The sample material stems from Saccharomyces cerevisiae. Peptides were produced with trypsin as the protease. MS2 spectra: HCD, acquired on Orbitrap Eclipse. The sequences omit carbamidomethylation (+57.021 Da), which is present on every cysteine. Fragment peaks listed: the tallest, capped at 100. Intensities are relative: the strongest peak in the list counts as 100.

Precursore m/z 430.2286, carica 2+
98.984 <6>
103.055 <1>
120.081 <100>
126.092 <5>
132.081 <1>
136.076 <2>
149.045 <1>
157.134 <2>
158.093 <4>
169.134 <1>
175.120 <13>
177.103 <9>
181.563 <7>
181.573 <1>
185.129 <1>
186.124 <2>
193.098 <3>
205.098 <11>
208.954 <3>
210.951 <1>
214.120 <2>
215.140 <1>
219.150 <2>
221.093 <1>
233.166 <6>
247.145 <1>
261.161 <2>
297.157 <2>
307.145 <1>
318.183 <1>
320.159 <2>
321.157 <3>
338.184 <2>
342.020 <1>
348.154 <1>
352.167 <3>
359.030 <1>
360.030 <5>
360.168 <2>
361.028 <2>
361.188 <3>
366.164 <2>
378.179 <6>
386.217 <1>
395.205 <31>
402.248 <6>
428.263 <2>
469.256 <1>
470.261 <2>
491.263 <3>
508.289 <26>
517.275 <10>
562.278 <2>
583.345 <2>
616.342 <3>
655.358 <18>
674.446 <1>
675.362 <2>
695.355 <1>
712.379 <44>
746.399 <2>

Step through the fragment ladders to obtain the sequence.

Precursor m/z 430.2286 at 2+ works out to 858.443 Da neutral mass.

Start at 19.018 (water plus a proton) and follow the y series from the C-terminus:
y1 175.120: +156.102 = R
y2 338.184: +163.064 = Y
y3 395.205: +57.021 = G
y4 508.289: +113.084 = L/I
y5 655.358: +147.069 = F
y6 712.379: +57.021 = G
From the last y ion to the intact peptide (MH+): 147.07 = F

The b ladder begins at 1.007 (a proton) and is read from the N-terminus:
b2 205.098: +204.091 = a gap that may be F + G (this step gives no order)
b3 352.167: +147.069 = F

The peptide that matches is FGFIGYR, with a calculated mass of 858.439 Da. The ladders do not distinguish L from I.

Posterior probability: 99%
Assignments: y1 175.120, y2 338.184, y3 395.205, y4 508.289, y5 655.358, y6 712.379, b2 205.098, b3 352.167, y1-NH3 158.093, y2-NH3 321.157, y3-NH3 378.179, y4-NH3 491.263, y6-NH3 695.355, a2 177.103, internal GY-CO 193.098, internal GY 221.093, internal FI-CO 233.166, internal FI 261.161, internal GFI 318.183, imm(F) 120.081, imm(Y) 136.076